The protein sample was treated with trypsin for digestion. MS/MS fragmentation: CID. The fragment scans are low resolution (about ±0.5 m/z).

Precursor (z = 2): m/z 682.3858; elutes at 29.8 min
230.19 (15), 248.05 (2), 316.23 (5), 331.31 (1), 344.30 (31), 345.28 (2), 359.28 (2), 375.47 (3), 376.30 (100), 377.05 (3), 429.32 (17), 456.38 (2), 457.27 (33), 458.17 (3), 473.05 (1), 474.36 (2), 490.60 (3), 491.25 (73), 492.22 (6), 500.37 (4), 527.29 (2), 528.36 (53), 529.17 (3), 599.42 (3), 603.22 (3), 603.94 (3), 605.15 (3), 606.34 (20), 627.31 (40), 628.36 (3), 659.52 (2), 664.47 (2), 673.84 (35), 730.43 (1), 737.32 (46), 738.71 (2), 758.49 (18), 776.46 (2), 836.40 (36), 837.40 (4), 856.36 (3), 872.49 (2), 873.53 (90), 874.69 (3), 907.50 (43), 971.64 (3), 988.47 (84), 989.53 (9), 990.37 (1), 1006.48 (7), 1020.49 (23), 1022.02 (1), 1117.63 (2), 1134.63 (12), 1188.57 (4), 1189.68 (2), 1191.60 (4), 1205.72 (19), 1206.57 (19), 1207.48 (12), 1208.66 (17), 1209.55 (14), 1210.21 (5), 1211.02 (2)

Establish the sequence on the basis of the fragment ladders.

The precursor ion (m/z 682.3858, charge 2+) has a neutral mass of 1362.757 Da.

y series, C-terminal residue first, counted from water plus a proton (19.018):
y1 376.30: +357.28 = K(+229.16)
y2 491.25: +114.95 = D
y3 606.34: +115.09 = D
y4 737.32: +130.98 = M
y5 836.40: +99.08 = V
y6 907.50: +71.10 = A
y7 1020.49: +112.99 = L/I
Going from the last y ion to the whole peptide (MH+): 343.27 = N with the terminal +229.16

With a proton (1.007) as the starting point, the b ladder from the N-terminus reads:
b1 344.30: +343.29 = N with the terminal +229.16
b2 457.27: +112.97 = L/I
b3 528.36: +71.09 = A
b4 627.31: +98.95 = V
b5 758.49: +131.18 = M
b6 873.53: +115.04 = D
b7 988.47: +114.94 = D
Subtracting water and the last b ion from MH+: 357.28 = K(+229.16)

The matched sequence, (+229.16)-NLAVMDDK(+229.16), has a theoretical mass of 1362.758 Da. Telling L from I takes more than these masses.

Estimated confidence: confident
Explained peaks: a1+ = 316.23, b1+ = 344.30, y1-NH3+ = 359.28, y1+ = 376.30, a2+ = 429.32, b2+ = 457.27, b2+ M+1 = 458.17, y2+ = 491.25, y2+ M+1 = 492.22, a3+ = 500.37, b3+ = 528.36, b3+ M+1 = 529.17, a4+ = 599.42, y3+ = 606.34, b4+ = 627.31, b4+ M+1 = 628.36, precursor-H2O++ = 673.84, y4+ = 737.32, b5+ = 758.49, y5+ = 836.40, y5+ M+1 = 837.40, b6-NH3+ = 856.36, b6+ = 873.53, b6+ M+1 = 874.69, y6+ = 907.50, b7+ = 988.47, b7+ M+1 = 989.53, y7+ = 1020.49